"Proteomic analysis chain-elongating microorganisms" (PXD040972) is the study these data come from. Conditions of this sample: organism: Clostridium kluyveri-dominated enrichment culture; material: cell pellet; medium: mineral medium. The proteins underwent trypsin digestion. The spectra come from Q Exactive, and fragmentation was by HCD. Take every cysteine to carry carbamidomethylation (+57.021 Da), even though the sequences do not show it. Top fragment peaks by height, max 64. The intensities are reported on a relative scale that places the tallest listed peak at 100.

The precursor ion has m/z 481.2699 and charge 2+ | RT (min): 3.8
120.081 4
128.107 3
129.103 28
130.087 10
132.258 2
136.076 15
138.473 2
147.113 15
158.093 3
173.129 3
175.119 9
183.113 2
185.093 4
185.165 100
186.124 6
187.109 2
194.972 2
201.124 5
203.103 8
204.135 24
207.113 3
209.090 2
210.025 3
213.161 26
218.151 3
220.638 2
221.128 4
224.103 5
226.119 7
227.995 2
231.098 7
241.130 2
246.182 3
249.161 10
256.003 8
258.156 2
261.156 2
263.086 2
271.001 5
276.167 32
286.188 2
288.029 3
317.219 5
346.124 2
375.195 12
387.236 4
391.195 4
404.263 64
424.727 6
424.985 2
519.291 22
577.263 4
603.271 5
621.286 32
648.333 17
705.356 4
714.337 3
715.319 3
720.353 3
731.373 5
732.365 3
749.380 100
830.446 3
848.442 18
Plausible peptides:
- IVTEDTRK (prob. 99%)
Elemental formula: C40H72N12O15
Theoretical neutral mass: 960.5240 Da
Mass error: +1.3 ppm
Matched intensity: 63%
Bonds covered: 6 of 7
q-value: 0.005
Precursor neutral mass: 960.525 Da
Order not shown by the fragments: T6-R7
Fragment annotation:
120.081 4 ?
128.107 3 ?
129.103 28 y(1)-18
130.087 10 y(1)-17
132.258 2 ?
136.076 15 ?
138.473 2 ?
147.113 15 y(1)
158.093 3 ?
173.129 3 internal VT-28
175.119 9 ?
183.113 2 internal VT-18
185.093 4 ?
185.165 100 a(2)
186.124 6 ?
187.109 2 ?
194.972 2 ?
201.124 5 internal VT
203.103 8 internal TE-28
204.135 24 ?
207.113 3 ?
209.090 2 ?
210.025 3 ?
213.161 26 b(2)
218.151 3 ?
220.638 2 ?
221.128 4 ?
224.103 5 ?
226.119 7 ?
227.995 2 ?
231.098 7 internal TE
241.130 2 ?
246.182 3 ?
249.161 10 ?
256.003 8 ?
258.156 2 internal TR
261.156 2 ?
263.086 2 ?
271.001 5 ?
276.167 32 ?
286.188 2 y(2)-17
288.029 3 ?
317.219 5 ?
346.124 2 internal TED
375.195 12 y(6)(2+)
387.236 4 y(3)-17
391.195 4 ?
404.263 64 y(3)
424.727 6 y(7)(2+)
424.985 2 ?
519.291 22 y(4)
577.263 4 ?
603.271 5 ?
621.286 32 ?
648.333 17 y(5)
705.356 4 ?
714.337 3 ?
715.319 3 ?
720.353 3 ?
731.373 5 y(6)-18
732.365 3 ?
749.380 100 y(6)
830.446 3 y(7)-18
848.442 18 ?